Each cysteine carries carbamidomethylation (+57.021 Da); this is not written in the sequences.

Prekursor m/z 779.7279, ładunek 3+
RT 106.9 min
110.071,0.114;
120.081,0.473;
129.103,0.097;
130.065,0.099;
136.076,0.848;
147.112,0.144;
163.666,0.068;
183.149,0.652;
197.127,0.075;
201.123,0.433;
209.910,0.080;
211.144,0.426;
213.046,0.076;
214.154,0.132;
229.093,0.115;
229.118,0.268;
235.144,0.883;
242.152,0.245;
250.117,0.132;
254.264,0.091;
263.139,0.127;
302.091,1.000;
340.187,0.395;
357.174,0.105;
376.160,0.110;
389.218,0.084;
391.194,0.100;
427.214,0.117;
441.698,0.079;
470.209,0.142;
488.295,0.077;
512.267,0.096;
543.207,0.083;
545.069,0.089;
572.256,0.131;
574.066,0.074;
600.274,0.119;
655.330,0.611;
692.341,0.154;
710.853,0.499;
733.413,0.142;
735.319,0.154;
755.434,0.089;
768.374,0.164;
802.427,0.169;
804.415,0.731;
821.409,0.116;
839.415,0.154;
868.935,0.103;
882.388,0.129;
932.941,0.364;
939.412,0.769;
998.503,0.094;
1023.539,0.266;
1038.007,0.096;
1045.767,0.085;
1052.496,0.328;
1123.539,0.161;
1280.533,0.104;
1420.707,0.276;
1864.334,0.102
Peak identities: [(110.071, "imm. H"), (120.081, "imm. F"), (129.103, "y(1)-H2O"), (136.076, "imm. Y"), (147.112, "y(1)"), (183.149, "int(PL-CO)"), (197.127, "int(VP)"), (201.123, "int(SL)"), (211.144, "int(PL)"), (229.118, "int(LD)"), (235.144, "a(2)"), (263.139, "b(2)"), (340.187, "int(PLE)"), (389.218, "int(ALGF)"), (427.214, "int(PLES)"), (441.698, "y(6)²⁺"), (470.209, "y(7)²⁺"), (572.256, "y(4)"), (655.330, "int(PLESLD)"), (692.341, "y(18)³⁺"), (710.853, "y(12)²⁺"), (735.319, "y(5)"), (768.374, "y(13)²⁺"), (802.427, "b(7)"), (882.388, "y(6)"), (932.941, "y(16)²⁺"), (939.412, "y(7)"), (1038.007, "y(18)²⁺"), (1052.496, "y(8)"), (1123.539, "y(9)"), (1420.707, "y(12)")]
Rank 1: YVPLESLDPSLALGFYCQHK
Assignment confidence: 99%
Other candidates: none
Mods: only the fixed ones | Molecular formula: C108H161N25O31S | Calculated monoisotopic mass: 2336.1511 Da | Precursor mass error: +4.6 ppm | Backbone bonds with an ion: 11 of 19 | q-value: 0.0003 | Precursor neutral mass: 2336.162 Da | Residues whose order the peaks leave open: Y1-V2, P3-L4, E5-L7, P9-L11, C17-H19

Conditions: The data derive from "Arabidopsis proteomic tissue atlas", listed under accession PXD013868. Taxon: Arabidopsis thaliana. Experimental condition: strain: Columbia-0; genotype: wild type. Protein cleavage by trypsin. Acquisition: HCD on Q Exactive HF.